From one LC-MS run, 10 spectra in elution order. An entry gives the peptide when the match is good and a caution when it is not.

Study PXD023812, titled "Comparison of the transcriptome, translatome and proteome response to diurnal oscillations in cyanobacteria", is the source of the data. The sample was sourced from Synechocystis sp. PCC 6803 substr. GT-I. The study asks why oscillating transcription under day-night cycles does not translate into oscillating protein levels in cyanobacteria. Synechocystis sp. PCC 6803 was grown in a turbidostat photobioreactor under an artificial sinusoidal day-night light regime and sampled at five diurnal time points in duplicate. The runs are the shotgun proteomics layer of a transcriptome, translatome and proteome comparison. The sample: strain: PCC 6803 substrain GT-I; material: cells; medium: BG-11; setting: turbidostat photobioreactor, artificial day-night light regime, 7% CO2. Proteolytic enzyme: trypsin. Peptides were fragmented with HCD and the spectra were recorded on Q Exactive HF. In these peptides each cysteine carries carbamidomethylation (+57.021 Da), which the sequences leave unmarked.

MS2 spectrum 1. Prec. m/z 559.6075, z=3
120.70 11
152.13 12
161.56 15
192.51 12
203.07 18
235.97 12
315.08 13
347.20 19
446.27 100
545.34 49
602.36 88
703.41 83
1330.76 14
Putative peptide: SDIQEAN(deam)SQTGVVTAR
Assignment confidence: 60%
Other candidates: SDIQ(deam)EANSQTGVVTAR (15%); SDIQEANSQ(deam)TGVVTAR (10%)
From protein: Slr0250 protein (slr0250, P72709) | Neutral mass: 1675.801 Da
Assigned peaks, taking the likeliest candidate: {"203.07": "b2", "347.20": "y3", "446.27": "y4", "545.34": "y5", "602.36": "y6", "703.41": "y7"}

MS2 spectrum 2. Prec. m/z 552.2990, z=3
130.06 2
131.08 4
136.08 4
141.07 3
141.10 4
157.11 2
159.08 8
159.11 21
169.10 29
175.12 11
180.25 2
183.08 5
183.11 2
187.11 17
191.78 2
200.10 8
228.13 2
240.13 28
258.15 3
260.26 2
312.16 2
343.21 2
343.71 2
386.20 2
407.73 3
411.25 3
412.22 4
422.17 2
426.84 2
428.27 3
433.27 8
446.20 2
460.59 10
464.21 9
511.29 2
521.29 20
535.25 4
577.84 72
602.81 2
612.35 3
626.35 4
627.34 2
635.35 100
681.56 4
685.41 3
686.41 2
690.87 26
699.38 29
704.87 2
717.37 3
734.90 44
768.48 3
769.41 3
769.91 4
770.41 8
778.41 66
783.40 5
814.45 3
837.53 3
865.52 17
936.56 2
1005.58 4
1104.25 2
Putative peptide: VSAQN(deam)INIEASVPRR
Assignment confidence: 99%
Theoretical neutral mass: 1653.8798 Da | From protein: Phycobilisome rod-core linker polypeptide CpcG (cpcG, P73093) | Neutral mass: 1653.875 Da | Order taken from the database: N7-I8, A10-V12, P13-R14
Assigned peaks: {"131.08": "int SA-28", "141.07": "int SA-18", "157.11": "y1-18", "159.08": "int SA", "159.11": "a2", "169.10": "b2-18", "175.12": "y1", "187.11": "b2", "200.10": "int AQ", "228.13": "int IN", "240.13": "b3-18", "258.15": "b3", "343.21": "y6^2", "386.20": "b4", "407.73": "y7^2", "411.25": "y3-17", "428.27": "y3", "521.29": "y9^2", "577.84": "y10^2", "626.35": "y11-18^2", "635.35": "y11^2", "685.41": "y6", "690.87": "y12-17^2", "699.38": "y12^2", "734.90": "y13^2", "769.41": "y14-18^2", "769.91": "y14-17^2", "778.41": "y14^2", "814.45": "y7"}

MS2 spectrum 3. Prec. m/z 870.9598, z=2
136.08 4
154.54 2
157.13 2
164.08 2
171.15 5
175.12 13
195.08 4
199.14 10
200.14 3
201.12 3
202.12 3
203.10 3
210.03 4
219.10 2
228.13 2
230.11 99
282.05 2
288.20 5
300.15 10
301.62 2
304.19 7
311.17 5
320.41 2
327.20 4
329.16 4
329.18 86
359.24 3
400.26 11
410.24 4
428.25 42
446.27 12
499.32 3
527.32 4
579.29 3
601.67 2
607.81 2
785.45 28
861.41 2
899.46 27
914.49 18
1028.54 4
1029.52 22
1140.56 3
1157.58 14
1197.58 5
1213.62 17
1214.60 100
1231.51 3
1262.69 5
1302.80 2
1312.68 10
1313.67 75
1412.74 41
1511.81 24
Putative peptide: TQVVVGQN(deam)EPIESALR
Assignment confidence: 98%
Theoretical neutral mass: 1739.9054 Da | From protein: Small ribosomal subunit protein bS21 (rpsU, P48949) | Neutral mass: 1739.905 Da | Order taken from the database: T1-Q2, P10-E12
Assigned peaks: {"171.15": "int VV-28", "175.12": "y1", "199.14": "int VV", "200.14": "int QV-28", "202.12": "a2", "228.13": "int QV", "230.11": "b2", "288.20": "y2", "311.17": "b3-18", "327.20": "int QVV", "329.18": "b3", "359.24": "y3", "400.26": "a4", "410.24": "b4-18", "428.25": "b4", "446.27": "y4", "499.32": "a5", "527.32": "b5", "607.81": "y11^2", "785.45": "y7", "914.49": "y8", "1029.52": "y9", "1140.56": "y10-17", "1157.58": "y10", "1197.58": "y11-17", "1214.60": "y11", "1313.67": "y12", "1412.74": "y13", "1511.81": "y14"}

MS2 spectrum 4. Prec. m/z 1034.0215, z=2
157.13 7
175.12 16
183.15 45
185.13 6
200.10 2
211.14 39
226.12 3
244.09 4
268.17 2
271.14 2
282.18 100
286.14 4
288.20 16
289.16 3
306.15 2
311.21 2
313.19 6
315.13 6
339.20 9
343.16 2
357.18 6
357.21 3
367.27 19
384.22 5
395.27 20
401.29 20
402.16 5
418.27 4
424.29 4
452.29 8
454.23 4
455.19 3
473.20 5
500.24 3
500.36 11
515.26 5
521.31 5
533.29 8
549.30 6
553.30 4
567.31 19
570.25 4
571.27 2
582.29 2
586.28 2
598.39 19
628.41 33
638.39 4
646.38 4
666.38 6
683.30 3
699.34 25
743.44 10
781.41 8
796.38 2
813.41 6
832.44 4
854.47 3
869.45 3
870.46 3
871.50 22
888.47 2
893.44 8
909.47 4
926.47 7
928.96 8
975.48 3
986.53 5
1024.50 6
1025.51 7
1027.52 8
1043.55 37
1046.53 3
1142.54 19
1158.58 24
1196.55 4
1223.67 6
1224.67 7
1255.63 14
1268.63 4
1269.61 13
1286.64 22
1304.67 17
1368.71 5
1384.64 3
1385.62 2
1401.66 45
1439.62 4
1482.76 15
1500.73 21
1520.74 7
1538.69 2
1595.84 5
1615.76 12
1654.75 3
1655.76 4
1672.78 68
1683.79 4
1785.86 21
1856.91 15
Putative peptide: PIAIGDVDQDGDQDGAVILR
Assignment confidence: 90%
Theoretical neutral mass: 2066.0280 Da | Neutral mass: 2066.028 Da | Order taken from the database: P1-I2, G15-A16
Assigned peaks: {"157.13": "int IA-28", "175.12": "y1", "183.15": "a2", "185.13": "int IA", "211.14": "b2", "244.09": "int DQ", "282.18": "b3", "286.14": "int IGD", "288.20": "y2", "343.16": "int VDQ", "357.18": "int AIGD", "367.27": "a4", "395.27": "b4", "401.29": "y3", "424.29": "a5", "452.29": "b5", "500.36": "y4", "549.30": "b6-18", "567.31": "b6", "571.27": "y11-17^2", "628.41": "y6", "638.39": "a7", "666.38": "b7", "743.44": "y7", "781.41": "b8", "854.47": "y8-17", "871.50": "y8", "893.44": "y17^2", "909.47": "b9", "928.96": "y18^2", "986.53": "y9", "1024.50": "b10", "1025.51": "precursor-17^2", "1043.55": "y10", "1158.58": "y11", "1196.55": "b12", "1268.63": "y12-18", "1269.61": "y12-17", "1286.64": "y12", "1384.64": "y13-17", "1401.66": "y13", "1439.62": "b14", "1500.73": "y14", "1615.76": "y15", "1655.76": "y16-17", "1672.78": "y16", "1785.86": "y17", "1856.91": "y18"}

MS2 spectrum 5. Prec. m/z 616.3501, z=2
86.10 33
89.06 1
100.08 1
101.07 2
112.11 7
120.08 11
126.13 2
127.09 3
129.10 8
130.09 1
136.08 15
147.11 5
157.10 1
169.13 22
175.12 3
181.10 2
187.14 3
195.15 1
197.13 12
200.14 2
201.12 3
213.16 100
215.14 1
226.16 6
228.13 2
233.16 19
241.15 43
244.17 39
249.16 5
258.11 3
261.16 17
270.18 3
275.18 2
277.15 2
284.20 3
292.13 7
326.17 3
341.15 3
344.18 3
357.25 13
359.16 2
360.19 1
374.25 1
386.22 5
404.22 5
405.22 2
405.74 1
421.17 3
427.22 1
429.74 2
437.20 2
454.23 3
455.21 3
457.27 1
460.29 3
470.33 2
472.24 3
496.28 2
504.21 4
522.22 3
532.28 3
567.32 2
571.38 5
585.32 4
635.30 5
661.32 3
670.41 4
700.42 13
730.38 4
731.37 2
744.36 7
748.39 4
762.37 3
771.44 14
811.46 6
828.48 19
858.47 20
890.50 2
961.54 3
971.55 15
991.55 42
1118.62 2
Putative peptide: (+26)-TLYQETILPK
Assignment confidence: 80%
Neutral mass: 1230.686 Da
Assigned peaks: {"86.10": "imm. L/I", "100.08": "a1", "101.07": "imm. Q", "129.10": "y1-18", "130.09": "y1-17", "136.08": "imm. Y", "147.11": "y1", "187.14": "int TI-28", "197.13": "int TI-18", "213.16": "a2", "215.14": "int TI", "226.16": "y2-18", "241.15": "b2", "244.17": "y2", "249.16": "int LY-28", "258.11": "int QE", "277.15": "int LY", "292.13": "int YQ", "326.17": "int ETI-18", "341.15": "int QET-18", "344.18": "int ETI", "357.25": "y3", "359.16": "int QET", "404.22": "b3", "405.22": "int LYQ", "405.74": "y7-18^2", "421.17": "int YQE", "457.27": "int ETIL", "470.33": "y4", "472.24": "int QETI", "496.28": "y8^2", "522.22": "int YQET", "532.28": "b4", "571.38": "y5", "661.32": "b5", "700.42": "y6", "744.36": "b6-18", "762.37": "b6", "811.46": "y7-17", "828.48": "y7", "991.55": "y8"}

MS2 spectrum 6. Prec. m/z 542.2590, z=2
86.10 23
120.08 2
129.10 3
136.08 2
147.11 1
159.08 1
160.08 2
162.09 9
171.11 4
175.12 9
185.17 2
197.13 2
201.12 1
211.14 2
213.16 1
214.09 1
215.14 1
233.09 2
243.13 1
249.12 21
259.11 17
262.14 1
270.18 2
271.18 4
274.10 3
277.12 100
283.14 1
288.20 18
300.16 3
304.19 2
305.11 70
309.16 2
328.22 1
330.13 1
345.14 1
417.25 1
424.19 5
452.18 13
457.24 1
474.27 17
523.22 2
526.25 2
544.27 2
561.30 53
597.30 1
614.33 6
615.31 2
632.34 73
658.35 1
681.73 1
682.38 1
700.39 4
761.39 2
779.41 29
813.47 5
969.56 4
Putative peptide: (+26)-YAYEGADIR
Assignment confidence: 50%
Neutral mass: 1082.503 Da
Assigned peaks: {"86.10": "imm. L/I", "136.08": "imm. Y", "162.09": "a1", "175.12": "y1", "271.18": "y2-17", "288.20": "y2", "424.19": "b3", "457.24": "y4-17", "474.27": "y4"}

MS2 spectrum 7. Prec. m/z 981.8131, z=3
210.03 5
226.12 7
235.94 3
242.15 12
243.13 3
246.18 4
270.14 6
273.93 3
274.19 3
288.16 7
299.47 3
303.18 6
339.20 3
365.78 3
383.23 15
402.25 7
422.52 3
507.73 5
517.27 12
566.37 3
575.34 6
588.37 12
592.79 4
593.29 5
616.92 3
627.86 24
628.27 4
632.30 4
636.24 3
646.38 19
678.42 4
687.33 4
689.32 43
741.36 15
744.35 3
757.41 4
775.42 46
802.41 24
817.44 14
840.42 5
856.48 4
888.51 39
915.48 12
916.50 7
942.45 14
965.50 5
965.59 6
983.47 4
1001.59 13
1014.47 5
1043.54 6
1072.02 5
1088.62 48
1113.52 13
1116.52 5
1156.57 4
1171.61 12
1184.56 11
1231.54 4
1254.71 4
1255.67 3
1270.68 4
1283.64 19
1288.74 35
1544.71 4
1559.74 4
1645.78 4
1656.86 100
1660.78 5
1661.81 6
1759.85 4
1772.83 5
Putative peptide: VQGRN(deam)SAGNEVAVTCEVQQLLGDN(deam)QVR
Assignment confidence: 45%
Other candidates: VQGRNSAGN(deam)EVAVTCEVQQLLGDN(deam)QVR (40%); VQ(deam)GRNSAGNEVAVTCEVQQLLGDN(deam)QVR (10%)
These differ only in where the modification sits.
From protein: ATP synthase subunit beta (atpD, P26527) | Neutral mass: 2942.417 Da
Assigned peaks, taking the likeliest candidate: {"274.19": "y2", "402.25": "y3", "507.73": "b10^2", "517.27": "y4", "592.79": "b12^2", "593.29": "b12^2 M+1", "632.30": "y5", "689.32": "y6", "802.41": "y7", "915.48": "y8", "965.50": "y17^2", "1014.47": "b10", "1043.54": "y9", "1113.52": "b11", "1156.57": "b22^2", "1171.61": "y10", "1184.56": "b12", "1270.68": "y11", "1283.64": "b13", "1544.71": "b15", "1559.74": "y13", "1660.78": "y14", "1759.85": "y15", "1772.83": "b17"}

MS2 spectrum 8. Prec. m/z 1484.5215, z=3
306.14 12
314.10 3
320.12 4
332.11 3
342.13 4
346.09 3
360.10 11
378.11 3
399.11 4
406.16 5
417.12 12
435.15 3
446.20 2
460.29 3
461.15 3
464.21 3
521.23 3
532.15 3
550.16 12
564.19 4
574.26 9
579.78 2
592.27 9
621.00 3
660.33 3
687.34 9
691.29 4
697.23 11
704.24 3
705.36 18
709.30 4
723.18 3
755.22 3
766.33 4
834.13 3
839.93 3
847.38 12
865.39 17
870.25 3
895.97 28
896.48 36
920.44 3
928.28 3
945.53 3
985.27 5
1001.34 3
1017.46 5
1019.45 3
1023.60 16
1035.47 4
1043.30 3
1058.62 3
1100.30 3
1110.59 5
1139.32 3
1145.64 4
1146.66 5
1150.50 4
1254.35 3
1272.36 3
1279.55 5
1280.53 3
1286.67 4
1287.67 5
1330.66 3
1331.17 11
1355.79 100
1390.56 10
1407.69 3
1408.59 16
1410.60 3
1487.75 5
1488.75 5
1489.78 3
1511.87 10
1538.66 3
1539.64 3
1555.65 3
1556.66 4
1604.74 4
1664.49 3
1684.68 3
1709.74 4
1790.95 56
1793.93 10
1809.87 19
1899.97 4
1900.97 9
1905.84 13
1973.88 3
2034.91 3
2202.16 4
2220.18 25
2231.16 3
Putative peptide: AYAGTQLSQDDEEFEETYDTDEDDFDM(ox)DDDDDFGDDED picked at isotope +3
Assignment confidence: 90%
Theoretical neutral mass: 4447.5310 Da | From protein: DNA-directed RNA polymerase subunit beta' (rpoC2, P73334) | Neutral mass: 4450.543 Da (M+3 peak) | Order taken from the database: A1-A3, G4-T5, S8-Q9, E16-M27, G34-D35, D36-D38
Assigned peaks: {"306.14": "b3", "314.10": "int DTD-18", "320.12": "int DFG", "332.11": "int DTD", "346.09": "int DDD", "360.10": "y3-18", "378.11": "y3", "406.16": "int EEF", "417.12": "int GDDE", "435.15": "int DDFG", "446.20": "b5-18", "461.15": "int DTDE", "464.21": "b5", "532.15": "y5-18", "550.16": "y5", "574.26": "b6-18", "592.27": "b6", "687.34": "b7-18", "697.23": "y6", "705.36": "b7", "920.44": "b9", "1017.46": "b10-18", "1035.47": "b10", "1139.32": "y10-18", "1150.50": "b11", "1254.35": "y11-18", "1272.36": "y11", "1279.55": "b12", "1390.56": "b13-18", "1408.59": "b13", "1555.65": "b14", "1556.66": "b14 M+1", "1684.68": "b15"}

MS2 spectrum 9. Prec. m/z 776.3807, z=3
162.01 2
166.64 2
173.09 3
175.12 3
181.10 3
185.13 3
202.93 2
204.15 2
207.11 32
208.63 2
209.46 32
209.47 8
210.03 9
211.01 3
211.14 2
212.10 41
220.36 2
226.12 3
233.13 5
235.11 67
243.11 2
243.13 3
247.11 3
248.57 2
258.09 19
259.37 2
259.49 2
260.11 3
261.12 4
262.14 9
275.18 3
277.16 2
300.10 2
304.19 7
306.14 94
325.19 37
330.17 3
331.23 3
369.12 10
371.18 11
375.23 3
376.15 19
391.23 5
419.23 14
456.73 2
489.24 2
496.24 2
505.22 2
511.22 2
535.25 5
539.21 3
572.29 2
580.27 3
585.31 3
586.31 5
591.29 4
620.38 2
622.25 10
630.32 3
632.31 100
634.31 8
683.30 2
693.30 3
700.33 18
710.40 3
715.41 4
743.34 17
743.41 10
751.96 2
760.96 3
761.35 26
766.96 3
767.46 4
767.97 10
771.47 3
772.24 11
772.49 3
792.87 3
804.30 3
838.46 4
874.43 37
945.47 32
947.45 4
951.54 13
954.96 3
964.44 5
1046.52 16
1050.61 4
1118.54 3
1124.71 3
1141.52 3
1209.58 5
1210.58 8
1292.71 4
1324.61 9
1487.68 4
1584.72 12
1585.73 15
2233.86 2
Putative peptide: AYALPNLPYDYTALEPCIS(fo)K
Assignment confidence: 90%
Theoretical neutral mass: 2326.1191 Da | From protein: Superoxide dismutase [Fe] (sodB, P77968) | Neutral mass: 2326.120 Da | Order taken from the database: A1-Y2, P5-N6, S19-K20
Assigned peaks: {"173.09": "int TA", "185.13": "int AL", "207.11": "a2", "211.14": "int LP", "212.10": "int PN", "233.13": "int PY-28", "235.11": "b2", "243.13": "int LE", "258.09": "int PC", "261.12": "int PY", "262.14": "y2", "306.14": "b3", "325.19": "int LPN", "371.18": "int PCI", "375.23": "y3", "376.15": "int PYD", "391.23": "a4", "419.23": "b4", "489.24": "int LPYD", "535.25": "y4", "539.21": "int PYDY", "585.31": "int PNLPY", "630.32": "b6", "632.31": "y5", "700.33": "int PNLPYD", "715.41": "a7", "743.34": "y6-18", "743.41": "b7", "761.35": "y6", "792.87": "y13^2", "874.43": "y7", "945.47": "y8", "954.96": "y16^2", "1046.52": "y9", "1118.54": "b10", "1209.58": "y10", "1324.61": "y11", "1487.68": "y12", "1584.72": "y13", "1585.73": "y13 M+1"}

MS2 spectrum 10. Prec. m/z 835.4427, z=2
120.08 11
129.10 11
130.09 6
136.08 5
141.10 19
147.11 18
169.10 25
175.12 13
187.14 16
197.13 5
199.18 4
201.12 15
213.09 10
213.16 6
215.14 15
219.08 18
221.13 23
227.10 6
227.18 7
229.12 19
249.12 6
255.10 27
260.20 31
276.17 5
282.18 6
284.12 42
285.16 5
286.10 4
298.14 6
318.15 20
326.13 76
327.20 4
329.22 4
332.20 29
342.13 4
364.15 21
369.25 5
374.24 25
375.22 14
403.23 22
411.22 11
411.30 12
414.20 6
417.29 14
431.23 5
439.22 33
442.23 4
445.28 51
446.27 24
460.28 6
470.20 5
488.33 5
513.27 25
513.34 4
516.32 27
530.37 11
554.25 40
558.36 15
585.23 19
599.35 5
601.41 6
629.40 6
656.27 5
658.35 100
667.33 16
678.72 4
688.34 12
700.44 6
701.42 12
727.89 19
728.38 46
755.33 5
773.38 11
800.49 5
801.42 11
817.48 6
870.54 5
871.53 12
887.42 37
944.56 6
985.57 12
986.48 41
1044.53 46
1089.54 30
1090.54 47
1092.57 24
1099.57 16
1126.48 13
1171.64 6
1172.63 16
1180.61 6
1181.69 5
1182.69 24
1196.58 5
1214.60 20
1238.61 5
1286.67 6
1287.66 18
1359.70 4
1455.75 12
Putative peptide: LTPADWDAVLNVN(deam)LK
Assignment confidence: 65%
Other candidates: LTPADWDAVLN(deam)VNLK (20%)
These differ only in where the modification sits.
From protein: Acetoacetyl-CoA reductase (phaB, P73826) | Neutral mass: 1668.871 Da
Assigned peaks, taking the likeliest candidate: {"129.10": "y1-18", "130.09": "y1-17", "147.11": "y1", "187.14": "a2", "197.13": "b2-18", "215.14": "b2", "260.20": "y2", "375.22": "y3", "701.42": "y6", "728.38": "y13^2", "800.49": "y7", "871.53": "y8", "1172.63": "y10", "1287.66": "y11", "1455.75": "y13"}